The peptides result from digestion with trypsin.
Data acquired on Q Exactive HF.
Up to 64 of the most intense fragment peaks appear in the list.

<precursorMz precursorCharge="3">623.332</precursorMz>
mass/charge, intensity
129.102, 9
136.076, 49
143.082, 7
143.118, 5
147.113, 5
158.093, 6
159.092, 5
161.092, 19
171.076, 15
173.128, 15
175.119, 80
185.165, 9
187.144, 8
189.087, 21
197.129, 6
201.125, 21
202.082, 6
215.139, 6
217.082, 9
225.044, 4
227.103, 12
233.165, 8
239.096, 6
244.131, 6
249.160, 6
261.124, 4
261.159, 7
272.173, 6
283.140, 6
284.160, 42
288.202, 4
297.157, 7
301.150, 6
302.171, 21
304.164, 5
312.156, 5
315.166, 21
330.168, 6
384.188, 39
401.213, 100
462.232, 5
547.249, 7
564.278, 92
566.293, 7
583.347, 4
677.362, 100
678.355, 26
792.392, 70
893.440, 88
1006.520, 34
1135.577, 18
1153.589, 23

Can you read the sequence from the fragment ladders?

The precursor has m/z 623.332 and charge 3+, which gives a neutral mass of 1866.974 Da.

Beginning at water plus a proton (19.018), read the y ions from the C-terminus:
y1 175.119: +156.101 = R
y2 304.164: +129.045 = E
y3 401.213: +97.049 = P
y4 564.278: +163.065 = Y
y5 677.362: +113.084 = L/I
y6 792.392: +115.030 = D
y7 893.440: +101.048 = T
y8 1006.520: +113.080 = L/I
y9 1153.589: +147.069 = F
End of the y ladder to MH+: 714.39 = a stretch of undetermined residues

b series, read from the N-terminus, beginning at a proton (1.007):
b2 189.087: +188.080 = a gap, perhaps G + M, or S + T
b3 302.171: +113.084 = L/I

b 302.171 plus y 1153.589 differs from the neutral mass plus two protons by 413.23 = a stretch of undetermined residues

Combined: [gap 188.080]L[gap 413.23]FLTDLYPER. These steps give only the mass of each gap. Any L could be I.

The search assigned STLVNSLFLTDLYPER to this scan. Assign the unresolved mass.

188.080 = ST (calculated 188.080)
413.23 = VNSL (calculated 413.227)
Whole peptide: calculated 1866.973 Da, measured 1866.974.

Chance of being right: 99%
Matched peaks: y1 at 175.119; y2 at 304.164; y3 at 401.213; y4 at 564.278; y5 at 677.362; y6 at 792.392; y7 at 893.440; y8 at 1006.520; y9 at 1153.589; b2 at 189.087; b3 at 302.171; y1-NH3 at 158.093; y3-NH3 at 384.188; y4-NH3 at 547.249; y9-H2O at 1135.577; b2-H2O at 171.076; b3-H2O at 284.160; a2 at 161.092; int. SL-CO at 173.128; int. TL-CO at 187.144; int. TL-H2O at 197.129; int. SL at 201.125; int. NS at 202.082; int. TL at 215.139; int. TD at 217.082; int. PE at 227.103; int. LF-CO at 233.165; int. YP at 261.124; int. LF at 261.159; int. VNS-H2O at 283.140; int. NSL-H2O at 297.157; int. VNS at 301.150; int. LTD-H2O at 312.156; int. NSL at 315.166; int. LTD at 330.168; int. NSLF at 462.232; imm Y at 136.076